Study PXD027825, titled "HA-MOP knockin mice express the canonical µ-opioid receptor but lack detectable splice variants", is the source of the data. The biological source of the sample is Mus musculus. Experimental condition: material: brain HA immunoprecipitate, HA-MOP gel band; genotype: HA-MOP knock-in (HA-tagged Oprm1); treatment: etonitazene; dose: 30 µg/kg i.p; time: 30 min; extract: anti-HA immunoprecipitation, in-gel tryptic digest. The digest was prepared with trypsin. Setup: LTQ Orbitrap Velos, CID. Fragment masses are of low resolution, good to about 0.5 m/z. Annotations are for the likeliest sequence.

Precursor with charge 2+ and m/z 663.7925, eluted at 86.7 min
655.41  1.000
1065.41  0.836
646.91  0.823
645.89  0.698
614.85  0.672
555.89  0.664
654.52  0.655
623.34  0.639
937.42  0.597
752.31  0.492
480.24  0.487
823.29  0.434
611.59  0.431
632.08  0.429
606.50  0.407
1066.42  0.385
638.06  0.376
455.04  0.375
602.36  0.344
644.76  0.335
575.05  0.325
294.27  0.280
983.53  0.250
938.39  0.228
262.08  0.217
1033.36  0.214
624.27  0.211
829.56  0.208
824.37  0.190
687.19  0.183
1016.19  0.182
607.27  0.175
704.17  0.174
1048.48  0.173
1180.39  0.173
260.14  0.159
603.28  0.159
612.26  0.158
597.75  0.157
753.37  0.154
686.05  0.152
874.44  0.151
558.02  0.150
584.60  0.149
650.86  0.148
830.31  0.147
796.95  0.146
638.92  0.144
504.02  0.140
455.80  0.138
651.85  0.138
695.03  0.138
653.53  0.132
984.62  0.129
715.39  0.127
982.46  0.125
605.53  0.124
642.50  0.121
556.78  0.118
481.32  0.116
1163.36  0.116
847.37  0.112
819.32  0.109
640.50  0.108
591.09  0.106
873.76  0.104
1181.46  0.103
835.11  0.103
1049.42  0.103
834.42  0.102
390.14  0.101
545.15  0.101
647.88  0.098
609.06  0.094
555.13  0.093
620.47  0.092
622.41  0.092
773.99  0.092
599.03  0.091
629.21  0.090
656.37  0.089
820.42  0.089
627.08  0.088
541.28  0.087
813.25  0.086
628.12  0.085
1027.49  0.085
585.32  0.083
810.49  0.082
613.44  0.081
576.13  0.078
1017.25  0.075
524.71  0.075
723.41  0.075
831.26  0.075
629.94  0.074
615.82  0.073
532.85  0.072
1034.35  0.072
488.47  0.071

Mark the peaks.
y2 (294.27); y3 (480.24); y4 (623.34); y5 (752.31); y6 (823.29); y7 (937.42); y8 (1065.41); b2 (262.08); b3 (390.14); b4 (504.02); b6 (704.17); b7 (847.37); b8 (1033.36); b9 (1180.39); y8-17 (1048.48); b6-17 (687.19); b7-17 (830.31); p-18^2+ (654.52); y3 isotope (481.32); y4 isotope (624.27); y5 isotope (753.37); y6 isotope (824.37); b7-17 isotope (831.26); y7 isotope (938.39); b8 isotope (1034.35); y8-17 isotope (1049.42); y8 isotope (1066.42); b9 isotope (1181.46)

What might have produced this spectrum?
NM[Oxidation]QNAEE[Methyl]WFK (0.90)

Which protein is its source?
Neurofilament light polypeptide (Nefl, P08551), residues 273 to 282.

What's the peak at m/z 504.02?
For m/z 504.02, the assignment is b4: the first 4 residues (NMQN), charge 1+.